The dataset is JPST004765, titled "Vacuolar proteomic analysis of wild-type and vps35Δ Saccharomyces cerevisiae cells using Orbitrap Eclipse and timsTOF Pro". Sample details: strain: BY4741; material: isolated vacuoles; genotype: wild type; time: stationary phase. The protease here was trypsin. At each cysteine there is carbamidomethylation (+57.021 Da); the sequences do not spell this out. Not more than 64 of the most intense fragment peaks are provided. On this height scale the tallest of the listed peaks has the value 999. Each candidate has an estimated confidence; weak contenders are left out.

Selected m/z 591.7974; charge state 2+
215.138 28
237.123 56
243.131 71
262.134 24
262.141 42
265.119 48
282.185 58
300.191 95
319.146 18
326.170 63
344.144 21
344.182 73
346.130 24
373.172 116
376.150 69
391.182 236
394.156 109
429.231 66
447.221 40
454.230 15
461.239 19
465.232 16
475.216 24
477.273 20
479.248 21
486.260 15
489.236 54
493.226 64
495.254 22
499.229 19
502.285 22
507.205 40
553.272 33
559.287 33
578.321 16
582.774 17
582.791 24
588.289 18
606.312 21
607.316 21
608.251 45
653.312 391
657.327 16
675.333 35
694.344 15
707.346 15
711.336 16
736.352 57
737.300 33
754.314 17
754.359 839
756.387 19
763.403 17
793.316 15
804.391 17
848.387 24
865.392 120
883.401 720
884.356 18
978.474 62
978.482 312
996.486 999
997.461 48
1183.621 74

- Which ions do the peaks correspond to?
  262.141 y2 +DK, 391.182 y3 +E, 653.312 y5 +YV, 754.359 y6 +T, 883.401 y7 +E, 996.486 y8 +L, 300.191 b3 +SVL, 429.231 b4 +E, 373.172 y3-H2O, 736.352 y6-H2O, 865.392 y7-H2O, 978.474 y8-H2O, 675.333 b6-H2O, 582.791 prec-H2O++, 215.138 internal LE-CO, 237.123 internal TY-CO, 243.131 internal LE, 265.119 internal TY, 326.170 internal LET-H2O, 344.144 internal VED, 344.182 internal LET, 493.226 internal ETYV, 507.205 internal YVED

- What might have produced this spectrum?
  SVLETYVEDK
Est. probability: 99%
Also possible: -